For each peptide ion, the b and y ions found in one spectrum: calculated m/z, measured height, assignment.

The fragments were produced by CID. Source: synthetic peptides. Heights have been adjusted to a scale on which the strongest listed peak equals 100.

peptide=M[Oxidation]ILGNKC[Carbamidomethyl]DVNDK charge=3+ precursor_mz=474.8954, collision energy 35
[581.780, 100](y10^2) [590.278, 37](y5) [525.238, 36](y9^2) [417.204, 17](b7^2) [374.211, 16](b3)
[376.183, 14](y3) [261.127, 12](b2) [638.787, 12](b11^2) [431.232, 11](b4) [750.309, 10](y6)
[375.658, 9](y6^2) [673.370, 8](b6) [337.189, 6](b6^2) [262.140, 5](y2) [496.727, 5](y8^2)
[524.252, 5](b9^2) [638.322, 4](y11^2) [147.113, 3](y1) [545.275, 3](b5) [295.643, 2](y5^2)
[439.705, 2](y7^2)

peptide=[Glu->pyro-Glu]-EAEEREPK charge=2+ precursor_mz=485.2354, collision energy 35
[726.305, 100](b6) [244.166, 38](y2) [329.680, 24](y5^2) [529.309, 16](y4) [597.263, 11](b5)
[823.358, 7](b7) [312.119, 6](b3) [658.352, 4](y5) [147.113, 3](y1) [183.076, 3](b2)
[265.158, 3](y4^2) [373.208, 3](y3) [394.201, 3](y6^2) [441.162, 2](b4) [412.183, 1](b7^2)
[429.719, 1](y7^2)

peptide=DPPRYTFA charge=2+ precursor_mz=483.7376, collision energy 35
[439.214, 100](b7^2) [754.388, 81](y6) [426.224, 62](y7^2) [730.352, 44](b6) [466.241, 34](b4)
[237.123, 27](y2) [377.698, 26](y6^2) [213.087, 17](b2) [877.420, 13](b7) [657.336, 12](y5)
[629.304, 6](b5) [851.441, 6](y7) [310.140, 5](b3) [501.234, 5](y4) [365.680, 4](b6^2)
[338.171, 3](y3) [329.171, 1](y5^2)

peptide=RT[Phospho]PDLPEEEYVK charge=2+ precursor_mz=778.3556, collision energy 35
[1218.589, 100](y10) [338.122, 59](b2) [1006.509, 50](y8) [550.202, 41](b4) [893.425, 27](y7)
[663.286, 23](b5) [1147.467, 12](b9) [538.287, 11](y4) [1409.599, 10](b11) [667.330, 9](y5)
[409.245, 8](y3) [760.339, 7](b6) [1018.424, 6](b8) [1310.530, 6](b10) [889.382, 5](b7)
[574.237, 4](b9^2) [655.769, 4](b10^2) [705.303, 3](b11^2) [246.181, 2](y2) [509.716, 2](b8^2)
[1121.536, 2](y9)

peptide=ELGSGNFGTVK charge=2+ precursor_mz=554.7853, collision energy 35
[722.383, 100](y7) [433.722, 95](y9^2) [866.437, 89](y9) [404.250, 60](y4) [665.362, 30](y6)
[405.211, 22](y8^2) [246.181, 20](y2) [347.229, 19](y3) [809.415, 19](y8) [705.320, 15](b7)
[243.134, 14](b2) [387.187, 12](b4) [490.264, 6](y10^2) [962.458, 4](b10) [361.695, 2](y7^2)
[762.342, 2](b8) [444.209, 1](b5)

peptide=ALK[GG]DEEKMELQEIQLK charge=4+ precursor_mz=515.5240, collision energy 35
[477.238, 100](b11^3) [630.382, 69](y5) [594.782, 60](b9^2) [651.324, 45](b10^2) [506.601, 35](y12^3)
[501.340, 31](y4) [779.875, 15](b12^2) [715.353, 13](b11^2) [379.724, 12](y6^2) [388.255, 10](y3)
[638.328, 9](b15^3) [434.552, 7](b10^3) [557.947, 5](b13^3) [758.441, 5](y6) [260.197, 4](y2)
[400.693, 4](b6^2) [625.656, 4](y14^3) [759.398, 4](y12^2) [185.128, 3](b2) [251.173, 3](y4^2)
[427.266, 3](b3) [436.266, 3](y7^2) [600.633, 3](b14^3) [315.695, 2](y5^2) [336.172, 2](b5^2)
[396.857, 2](b9^3) [520.252, 2](b12^3) [530.261, 2](b8^2) [671.336, 2](b5) [694.876, 2](y11^2)
[900.446, 2](b14^2) [271.650, 1](b4^2) [353.843, 1](b8^3) [464.740, 1](b7^2) [542.293, 1](b4)
[566.308, 1](y9^2) [800.378, 1](b6) [836.417, 1](b13^2)